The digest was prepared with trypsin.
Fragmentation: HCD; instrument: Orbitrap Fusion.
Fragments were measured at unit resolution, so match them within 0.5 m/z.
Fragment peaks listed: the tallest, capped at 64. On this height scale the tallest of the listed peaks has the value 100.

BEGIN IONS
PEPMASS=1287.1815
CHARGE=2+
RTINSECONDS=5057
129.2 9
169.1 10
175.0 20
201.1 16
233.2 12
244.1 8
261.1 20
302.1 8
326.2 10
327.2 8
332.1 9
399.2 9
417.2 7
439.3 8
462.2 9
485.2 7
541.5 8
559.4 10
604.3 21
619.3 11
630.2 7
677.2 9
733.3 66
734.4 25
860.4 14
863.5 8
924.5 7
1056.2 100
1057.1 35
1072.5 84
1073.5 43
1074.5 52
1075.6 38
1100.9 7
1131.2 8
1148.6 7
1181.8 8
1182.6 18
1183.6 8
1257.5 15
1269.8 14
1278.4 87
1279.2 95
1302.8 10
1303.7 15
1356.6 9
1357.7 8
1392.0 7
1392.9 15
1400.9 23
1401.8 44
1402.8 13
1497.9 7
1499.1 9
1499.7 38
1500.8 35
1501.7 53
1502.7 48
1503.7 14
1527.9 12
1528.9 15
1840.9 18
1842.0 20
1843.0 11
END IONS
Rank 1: YIADRQLPDKAIDLIDEAASSIR - probable
Elemental formula: C112H185N31O38
Monoisotopic mass: 2572.3497 Da
Matched intensity: 59%
Cleavages seen: 11 of 22
Precursor neutral mass: 2572.348 Da
Order taken from the database: Y1-D4, Q6-L7, P8-D9, K10-A11, I12-D13, S20-I22
Peak assignments: y1+ (175.0); y4+ (462.2); y6+ (604.3); b5+ (619.3); y7+ (733.3); y7+ isotope (734.4); b7+ (860.4); b15++ (863.5); y19++ (1056.2); b9+ (1072.5); b9+ isotope (1073.5); y10+ (1074.5); y10+ isotope (1075.6); b10-H2O+ (1182.6); prec-H2O++ (1278.4); y12+ (1302.8); b13+ (1499.7); b13+ isotope (1500.8); y14+ (1501.7); y14+ isotope (1502.7); b16+ (1840.9); b16+ isotope (1842.0)